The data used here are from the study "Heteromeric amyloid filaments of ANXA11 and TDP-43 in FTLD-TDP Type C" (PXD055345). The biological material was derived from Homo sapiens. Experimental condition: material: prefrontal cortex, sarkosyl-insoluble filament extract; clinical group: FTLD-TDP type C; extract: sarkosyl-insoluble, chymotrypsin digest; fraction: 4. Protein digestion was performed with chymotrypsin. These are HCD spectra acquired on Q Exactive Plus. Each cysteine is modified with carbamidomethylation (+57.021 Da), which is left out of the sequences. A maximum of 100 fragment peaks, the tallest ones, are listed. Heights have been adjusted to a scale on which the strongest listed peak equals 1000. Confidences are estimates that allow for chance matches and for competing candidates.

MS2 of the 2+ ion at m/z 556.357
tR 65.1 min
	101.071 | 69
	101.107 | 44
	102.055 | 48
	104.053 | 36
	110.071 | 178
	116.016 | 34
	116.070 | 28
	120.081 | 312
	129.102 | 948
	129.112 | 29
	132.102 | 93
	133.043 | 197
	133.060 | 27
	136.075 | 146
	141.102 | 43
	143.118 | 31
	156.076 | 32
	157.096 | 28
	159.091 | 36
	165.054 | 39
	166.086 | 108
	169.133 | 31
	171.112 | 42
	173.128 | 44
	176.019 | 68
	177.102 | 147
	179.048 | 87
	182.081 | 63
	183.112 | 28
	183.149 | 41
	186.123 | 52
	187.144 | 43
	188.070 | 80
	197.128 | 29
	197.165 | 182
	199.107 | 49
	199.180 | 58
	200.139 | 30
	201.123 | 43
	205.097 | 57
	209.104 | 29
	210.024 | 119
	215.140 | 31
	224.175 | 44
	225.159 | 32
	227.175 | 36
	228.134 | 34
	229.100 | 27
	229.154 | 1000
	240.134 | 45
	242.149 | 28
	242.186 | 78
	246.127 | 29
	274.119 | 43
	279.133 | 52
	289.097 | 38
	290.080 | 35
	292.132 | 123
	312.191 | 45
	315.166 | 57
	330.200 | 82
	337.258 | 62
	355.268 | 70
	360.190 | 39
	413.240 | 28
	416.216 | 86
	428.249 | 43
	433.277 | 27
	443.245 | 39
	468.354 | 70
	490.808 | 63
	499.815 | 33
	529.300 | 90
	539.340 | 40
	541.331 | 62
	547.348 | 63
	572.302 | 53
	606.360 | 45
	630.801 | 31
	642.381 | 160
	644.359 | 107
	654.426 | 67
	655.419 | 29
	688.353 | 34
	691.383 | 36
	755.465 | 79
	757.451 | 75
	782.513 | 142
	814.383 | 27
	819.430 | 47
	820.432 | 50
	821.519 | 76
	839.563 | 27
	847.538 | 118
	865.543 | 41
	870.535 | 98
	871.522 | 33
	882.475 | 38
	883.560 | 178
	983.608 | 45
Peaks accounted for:
a1	101.107
immonium E	102.055
y1	132.102
b2-H2O	224.175
b2-NH3	225.159
y2	229.154
b2	242.186
y3-H2O	312.191
GEK internal	315.166
y3	330.200
b3-H2O	337.258
b3	355.268
LLGE internal	413.240
GEKT internal	416.216
LGEK internal	428.249
b8-H2O²⁺	433.277
b4	468.354
b9²⁺	490.808
p-H2O²⁺	547.348
y6	644.359
b6	654.426
y7	757.451
b7	782.513
b8-H2O	865.543
y8	870.535
b8	883.560
y9	983.608
Ranked matches: {"KLLLGEKTPL": "99%"}
Formula: C52H94N12O14
Theoretical neutral mass: 1110.7012 Da
Share of listed intensity explained: 34%
From protein: Zinc finger matrin-type protein 4 (ZMAT4, Q9H898)
Protein positions: 104-113
Residues the ladder does not order: G5-E6